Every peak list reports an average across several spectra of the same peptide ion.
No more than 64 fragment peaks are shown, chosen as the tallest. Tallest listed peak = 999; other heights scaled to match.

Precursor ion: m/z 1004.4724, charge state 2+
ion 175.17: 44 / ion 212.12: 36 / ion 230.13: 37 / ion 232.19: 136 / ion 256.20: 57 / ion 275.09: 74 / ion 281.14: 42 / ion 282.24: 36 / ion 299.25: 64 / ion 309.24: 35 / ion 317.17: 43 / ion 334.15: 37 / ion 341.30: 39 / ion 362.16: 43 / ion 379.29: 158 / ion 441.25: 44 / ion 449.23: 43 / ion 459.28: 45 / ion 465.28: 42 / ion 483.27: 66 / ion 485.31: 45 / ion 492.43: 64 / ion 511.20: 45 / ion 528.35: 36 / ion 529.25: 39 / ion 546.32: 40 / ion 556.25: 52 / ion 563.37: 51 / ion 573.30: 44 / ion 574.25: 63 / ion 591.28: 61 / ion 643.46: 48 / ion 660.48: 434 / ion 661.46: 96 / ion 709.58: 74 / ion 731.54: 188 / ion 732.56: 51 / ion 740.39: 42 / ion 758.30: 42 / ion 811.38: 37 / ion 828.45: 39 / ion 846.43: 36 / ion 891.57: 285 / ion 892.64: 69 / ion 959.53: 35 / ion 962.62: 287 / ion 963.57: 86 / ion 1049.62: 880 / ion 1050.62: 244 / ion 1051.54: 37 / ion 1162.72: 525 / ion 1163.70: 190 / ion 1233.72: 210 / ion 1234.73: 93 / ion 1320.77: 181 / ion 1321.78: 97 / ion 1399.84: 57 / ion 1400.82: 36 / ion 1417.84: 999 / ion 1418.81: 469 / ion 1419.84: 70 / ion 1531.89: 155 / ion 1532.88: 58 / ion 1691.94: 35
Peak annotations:
  175.17 y1
  232.19 y2
  379.29 y3
  492.43 y4
  660.48 y6
  731.54 y7
  891.57 y8
  962.62 y9
  1049.62 y10
  1162.72 y11
  1233.72 y12
  1320.77 y13
  1417.84 y14
  709.58 y14^2
  1531.89 y15
  1691.94 y16
  230.13 b3
  317.17 b4
  591.28 b6
  846.43 b9
  959.53 b10
  546.32 y5-NH3
  643.46 y6-NH3
  1399.84 y14-H2O
  212.12 b3-H2O
  299.25 b4-H2O
  459.28 b5-H2O
  573.30 b6-H2O
  574.25 b6-NH3
  758.30 b8-NH3
  828.45 b9-H2O
  449.23 a5
  661.46 y6 isotope
  732.56 y7 isotope
  892.64 y8 isotope
  963.57 y9 isotope
  1050.62 y10 isotope
  1163.70 y11 isotope
  1234.73 y12 isotope
  1321.78 y13 isotope
  1418.81 y14 isotope
  1532.88 y15 isotope
Proposed peptide: AASSC(+57.02)NPSALSAC(+57.02)APALFGR
Match probability: 99%
Modified residues: carbamidomethylation on C5 and carbamidomethylation on C13 | Bonds covered: 16 of 19

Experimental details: The material is from Zea mays. Ion dissociation was performed by HCD. Fragments were measured at unit resolution, so match them within 0.5 m/z.